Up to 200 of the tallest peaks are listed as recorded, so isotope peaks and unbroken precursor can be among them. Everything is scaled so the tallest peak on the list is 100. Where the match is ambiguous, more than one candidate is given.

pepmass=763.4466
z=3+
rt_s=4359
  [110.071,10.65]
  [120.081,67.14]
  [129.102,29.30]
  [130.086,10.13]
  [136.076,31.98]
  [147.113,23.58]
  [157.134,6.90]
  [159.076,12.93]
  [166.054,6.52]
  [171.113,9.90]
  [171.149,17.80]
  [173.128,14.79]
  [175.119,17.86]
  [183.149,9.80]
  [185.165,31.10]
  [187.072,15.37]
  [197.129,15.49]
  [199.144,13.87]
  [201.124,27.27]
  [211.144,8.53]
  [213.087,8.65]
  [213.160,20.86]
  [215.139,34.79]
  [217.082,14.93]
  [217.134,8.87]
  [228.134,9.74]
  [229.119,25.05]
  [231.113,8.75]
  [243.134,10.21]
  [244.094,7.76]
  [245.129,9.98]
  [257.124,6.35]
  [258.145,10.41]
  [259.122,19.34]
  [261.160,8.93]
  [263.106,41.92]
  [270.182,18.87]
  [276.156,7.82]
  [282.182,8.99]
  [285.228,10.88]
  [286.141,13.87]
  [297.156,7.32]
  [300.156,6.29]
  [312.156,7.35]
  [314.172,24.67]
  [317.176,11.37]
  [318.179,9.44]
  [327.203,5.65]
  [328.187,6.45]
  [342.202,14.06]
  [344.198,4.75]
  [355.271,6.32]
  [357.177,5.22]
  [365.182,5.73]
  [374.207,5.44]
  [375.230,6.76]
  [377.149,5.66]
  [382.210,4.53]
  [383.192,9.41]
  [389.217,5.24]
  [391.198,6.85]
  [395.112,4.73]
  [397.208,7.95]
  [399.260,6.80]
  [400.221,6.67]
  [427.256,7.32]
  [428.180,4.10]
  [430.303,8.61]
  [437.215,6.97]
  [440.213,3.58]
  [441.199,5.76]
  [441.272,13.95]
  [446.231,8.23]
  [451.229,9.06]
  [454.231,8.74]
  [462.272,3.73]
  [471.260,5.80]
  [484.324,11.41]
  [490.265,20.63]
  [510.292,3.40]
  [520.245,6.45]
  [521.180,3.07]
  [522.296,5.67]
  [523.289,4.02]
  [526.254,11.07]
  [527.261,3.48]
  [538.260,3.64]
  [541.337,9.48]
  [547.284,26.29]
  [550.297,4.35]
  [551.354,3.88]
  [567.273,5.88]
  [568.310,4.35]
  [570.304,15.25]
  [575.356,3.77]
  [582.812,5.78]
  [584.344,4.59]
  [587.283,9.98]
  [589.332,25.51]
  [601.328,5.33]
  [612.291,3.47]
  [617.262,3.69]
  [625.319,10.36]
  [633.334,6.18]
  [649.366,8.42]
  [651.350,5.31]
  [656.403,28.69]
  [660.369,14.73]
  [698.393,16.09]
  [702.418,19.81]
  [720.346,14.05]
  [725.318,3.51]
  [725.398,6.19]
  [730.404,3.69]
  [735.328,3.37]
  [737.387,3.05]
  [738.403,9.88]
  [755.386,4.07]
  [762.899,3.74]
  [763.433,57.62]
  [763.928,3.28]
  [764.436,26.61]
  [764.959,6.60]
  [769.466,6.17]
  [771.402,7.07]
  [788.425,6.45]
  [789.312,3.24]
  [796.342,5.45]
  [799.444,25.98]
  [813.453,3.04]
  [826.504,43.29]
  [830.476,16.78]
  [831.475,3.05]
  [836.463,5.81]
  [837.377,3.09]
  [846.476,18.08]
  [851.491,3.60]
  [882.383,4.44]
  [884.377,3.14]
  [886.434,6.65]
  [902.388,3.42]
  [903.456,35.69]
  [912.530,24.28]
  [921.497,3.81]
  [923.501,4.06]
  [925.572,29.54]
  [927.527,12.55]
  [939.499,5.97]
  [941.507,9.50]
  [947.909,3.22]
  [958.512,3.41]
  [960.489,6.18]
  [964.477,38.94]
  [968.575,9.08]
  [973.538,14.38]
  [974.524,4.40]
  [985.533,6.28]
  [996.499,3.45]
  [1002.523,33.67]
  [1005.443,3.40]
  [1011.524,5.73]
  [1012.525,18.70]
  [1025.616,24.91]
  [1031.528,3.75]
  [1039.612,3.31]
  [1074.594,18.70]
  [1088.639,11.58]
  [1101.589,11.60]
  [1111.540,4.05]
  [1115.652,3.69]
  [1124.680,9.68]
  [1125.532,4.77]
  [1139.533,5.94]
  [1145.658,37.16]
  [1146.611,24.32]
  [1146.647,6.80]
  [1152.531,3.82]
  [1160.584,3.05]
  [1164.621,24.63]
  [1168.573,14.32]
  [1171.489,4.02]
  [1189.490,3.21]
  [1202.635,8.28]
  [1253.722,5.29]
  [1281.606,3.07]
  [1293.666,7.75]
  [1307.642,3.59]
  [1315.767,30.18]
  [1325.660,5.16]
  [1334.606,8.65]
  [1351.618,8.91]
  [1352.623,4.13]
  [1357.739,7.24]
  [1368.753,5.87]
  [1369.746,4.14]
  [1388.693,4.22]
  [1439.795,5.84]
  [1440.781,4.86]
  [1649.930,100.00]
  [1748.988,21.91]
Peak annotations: y_15 at 1649.93 | y_7 at 799.44 | y_9 at 1025.62 | b_3 at 314.17 | y_8 at 912.53 | y_16 at 1748.99 | y_1 at 175.12 | a_2 at 171.15 | y_6 at 698.39 | y_5 at 570.30 | b_2 at 199.14 | y_10 at 1124.68 | b_4 at 427.26 | a_4 at 399.26 | b_11-H2O at 1146.65 | y_7²⁺ at 400.22 | y_12 at 1368.75 | y_13 at 1439.80 | y_11 at 1253.72 | y_12 M+1 at 1369.75
Candidate: VVDILVPLADEVIITKPNSPR
Certainty: 0.99
Could also be: none
Formula: C104H178N26O31 | Share of listed intensity explained: 16% | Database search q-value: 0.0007 | Residues the ladder does not order: P7-L8, P17-P20

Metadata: Digestion was done with trypsin. What were the spectra measured on? Orbitrap Exploris 480.